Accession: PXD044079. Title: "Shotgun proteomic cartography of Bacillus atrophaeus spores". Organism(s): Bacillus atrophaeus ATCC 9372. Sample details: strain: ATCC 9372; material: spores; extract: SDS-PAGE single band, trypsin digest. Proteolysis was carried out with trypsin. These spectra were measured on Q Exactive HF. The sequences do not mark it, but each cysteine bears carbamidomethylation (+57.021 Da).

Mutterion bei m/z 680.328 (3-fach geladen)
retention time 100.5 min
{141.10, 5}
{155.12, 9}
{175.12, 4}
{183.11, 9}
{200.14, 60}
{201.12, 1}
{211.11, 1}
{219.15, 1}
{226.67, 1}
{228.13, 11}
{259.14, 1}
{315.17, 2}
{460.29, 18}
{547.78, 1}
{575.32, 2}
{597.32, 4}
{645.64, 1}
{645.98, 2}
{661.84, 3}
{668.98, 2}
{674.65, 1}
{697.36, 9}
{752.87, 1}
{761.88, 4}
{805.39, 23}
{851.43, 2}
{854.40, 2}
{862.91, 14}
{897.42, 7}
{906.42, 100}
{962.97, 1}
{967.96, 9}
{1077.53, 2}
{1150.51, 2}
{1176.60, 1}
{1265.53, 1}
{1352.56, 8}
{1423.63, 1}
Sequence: NISDSEAEVSRFEDAITR
Reliability: 0.99
Modified residues: none
Bonds covered: 13 of 17
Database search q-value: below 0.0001
Protein: Phosphoenolpyruvate-protein phosphotransferase (BATR1942_04720, A0ABM5LVL8)
Precursor neutral mass: 2037.962 Da
Order not shown by the fragments: S10-R11, F12-E13, A15-T17
Identified fragments:
175.12  y1
183.11  int IS-H2O
200.14  a2
201.12  int IS
211.11  b2-NH3
228.13  b2
259.14  y2-NH3
315.17  b3
460.29  y4
547.78  y9²⁺
575.32  y5
597.32  y10²⁺
661.84  y11²⁺
674.65  parent-NH3³⁺
697.36  y12²⁺
752.87  y13-H2O²⁺
761.88  y13²⁺
805.39  y14²⁺
851.43  y7
862.91  y15²⁺
897.42  y16-H2O²⁺
906.42  y16²⁺
962.97  y17²⁺
1077.53  y9-NH3
1176.60  y10-NH3